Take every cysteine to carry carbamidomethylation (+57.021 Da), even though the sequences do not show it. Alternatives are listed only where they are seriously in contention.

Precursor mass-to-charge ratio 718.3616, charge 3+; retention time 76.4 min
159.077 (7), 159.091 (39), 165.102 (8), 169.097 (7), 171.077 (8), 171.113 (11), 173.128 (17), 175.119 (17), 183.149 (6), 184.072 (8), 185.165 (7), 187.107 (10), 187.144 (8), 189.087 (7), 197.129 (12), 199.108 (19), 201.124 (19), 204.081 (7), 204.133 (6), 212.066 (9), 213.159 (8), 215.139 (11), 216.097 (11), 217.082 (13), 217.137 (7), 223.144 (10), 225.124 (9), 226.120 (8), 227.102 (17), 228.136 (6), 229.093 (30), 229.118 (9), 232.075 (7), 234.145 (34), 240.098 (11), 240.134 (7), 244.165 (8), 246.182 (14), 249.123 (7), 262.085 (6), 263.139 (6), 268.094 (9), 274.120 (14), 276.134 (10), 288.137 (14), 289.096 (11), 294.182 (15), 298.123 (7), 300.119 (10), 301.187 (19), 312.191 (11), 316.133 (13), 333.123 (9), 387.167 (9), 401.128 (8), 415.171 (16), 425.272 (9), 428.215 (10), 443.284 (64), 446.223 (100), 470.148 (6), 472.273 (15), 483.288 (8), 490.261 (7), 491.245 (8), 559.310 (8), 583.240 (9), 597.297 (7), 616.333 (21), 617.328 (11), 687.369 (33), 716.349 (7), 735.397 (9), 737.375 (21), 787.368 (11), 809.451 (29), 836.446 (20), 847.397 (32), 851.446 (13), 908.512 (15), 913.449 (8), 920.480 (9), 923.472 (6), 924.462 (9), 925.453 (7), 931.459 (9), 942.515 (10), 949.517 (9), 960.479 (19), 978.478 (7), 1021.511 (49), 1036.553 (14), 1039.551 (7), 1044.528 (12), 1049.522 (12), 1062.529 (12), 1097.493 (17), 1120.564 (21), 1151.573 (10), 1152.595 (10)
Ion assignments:
m/z 234.15: y(2)
m/z 446.22: y(4)
m/z 559.31: y(5)
m/z 616.33: y(6)
m/z 687.37: y(7)
m/z 847.40: y(8)
m/z 960.48: y(9)
m/z 263.14: b(2)
m/z 597.30: b(10)^2
m/z 428.22: y(4)-H2O
m/z 1044.53: b(9)-H2O
m/z 289.10: int(CAG)
m/z 300.12: int(PDS)
m/z 333.12: int(NSM)
Proposed sequence: VYKDLLENSMLCAGIPDSK [99%]
Formula: C93H153N23O31S2
Calculated mass: 2152.0544 Da
Mass error: +4.0 ppm
Bonds covered: 8 of 18
Protein: Kallikrein-7 (KLK7, P49862)
Protein positions: 179-197
Neutral mass: 2152.063 Da

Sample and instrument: Source organism: Homo sapiens. Recorded for this sample: material: wound fluid; clinical group: fingertip amputation wound; treatment: silicone finger cap. Digestion was done with trypsin. MS used: Q Exactive HF.